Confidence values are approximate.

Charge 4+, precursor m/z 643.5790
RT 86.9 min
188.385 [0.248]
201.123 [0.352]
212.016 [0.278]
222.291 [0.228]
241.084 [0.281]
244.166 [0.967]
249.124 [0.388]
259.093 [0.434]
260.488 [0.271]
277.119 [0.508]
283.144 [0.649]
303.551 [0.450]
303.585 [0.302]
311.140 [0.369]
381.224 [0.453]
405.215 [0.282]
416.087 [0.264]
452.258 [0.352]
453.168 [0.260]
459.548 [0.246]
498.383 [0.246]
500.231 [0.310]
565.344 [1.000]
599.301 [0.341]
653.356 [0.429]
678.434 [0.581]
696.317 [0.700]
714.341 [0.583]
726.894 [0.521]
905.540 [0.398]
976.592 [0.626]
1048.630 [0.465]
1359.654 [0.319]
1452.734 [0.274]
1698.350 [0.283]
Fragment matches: 244.17: y2+; 381.22: y3+; 452.26: y4+; 565.34: y5+; 678.43: y6+; 905.54: y8+; 976.59: y9+; 653.36: y12++; 726.89: y13++; 500.23: b4+; 599.30: b5+; 714.34: b6+; 696.32: b6-H2O+; 249.12: FE-CO internal; 259.09: EE internal; 277.12: FE internal; 283.14: YF-CO internal; 311.14: YF internal
Interpretation: QLEEVDLEYFEEAANLLLAHPK - 99%
Chemical formula: C117H179N27O38; Monoisotopic mass: 2570.2904 Da; Precursor mass error: -1.4 ppm; Matched intensity: 66%; Cleavages seen: 12 of 21; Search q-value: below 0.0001; Precursor neutral mass: 2570.287 Da

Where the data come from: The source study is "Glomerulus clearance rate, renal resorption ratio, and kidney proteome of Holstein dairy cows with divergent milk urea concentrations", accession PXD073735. Sample from Bos taurus. Sample conditions: strain: German Holstein; material: kidney cortex and medulla; medium: total mixed ration, 15% crude protein. The proteins underwent trypsin digestion. Measurements were performed with Q Exactive HF as the instrument.